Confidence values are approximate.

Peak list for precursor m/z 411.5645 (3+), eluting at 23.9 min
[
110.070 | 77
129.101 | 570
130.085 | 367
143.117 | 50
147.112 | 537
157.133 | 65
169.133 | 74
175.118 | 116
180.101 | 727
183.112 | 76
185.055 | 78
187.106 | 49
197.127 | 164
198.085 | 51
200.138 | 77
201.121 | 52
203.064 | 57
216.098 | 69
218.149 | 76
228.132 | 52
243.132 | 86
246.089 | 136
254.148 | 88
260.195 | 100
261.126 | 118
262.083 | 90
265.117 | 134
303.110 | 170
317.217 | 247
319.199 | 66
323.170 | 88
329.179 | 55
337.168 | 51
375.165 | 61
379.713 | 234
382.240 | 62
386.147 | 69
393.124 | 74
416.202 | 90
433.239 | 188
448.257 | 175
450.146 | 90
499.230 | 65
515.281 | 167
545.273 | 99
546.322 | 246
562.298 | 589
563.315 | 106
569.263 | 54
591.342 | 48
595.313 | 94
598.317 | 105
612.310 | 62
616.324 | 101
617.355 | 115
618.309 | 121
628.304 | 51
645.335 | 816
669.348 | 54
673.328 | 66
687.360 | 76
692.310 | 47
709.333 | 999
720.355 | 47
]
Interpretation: KGLTDTALNTAK
Chance of being right: 99%
Modified residues: none; Chemical formula: C52H93N15O19; Error: -4.5 ppm; Explained intensity: 29%; Cleavages seen: 7 of 11; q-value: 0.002; Order not fixed by the main ion series: K1-D5
Marked peaks: 129.101 (y1-H2O), 130.085 (y1-NH3), 147.112 (y1), 200.138 (y2-H2O), 201.121 (y2-NH3), 218.149 (y2), 319.199 (y3), 329.179 (internal LNT), 382.240 (b4-H2O), 433.239 (y4), 515.281 (b5), 546.322 (y5), 598.317 (b6-H2O), 616.324 (b6), 617.355 (y6), 669.348 (b7-H2O), 687.360 (b7)

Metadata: Proteins were digested with trypsin. Peptides were fragmented with HCD and the spectra were recorded on Orbitrap Exploris 480.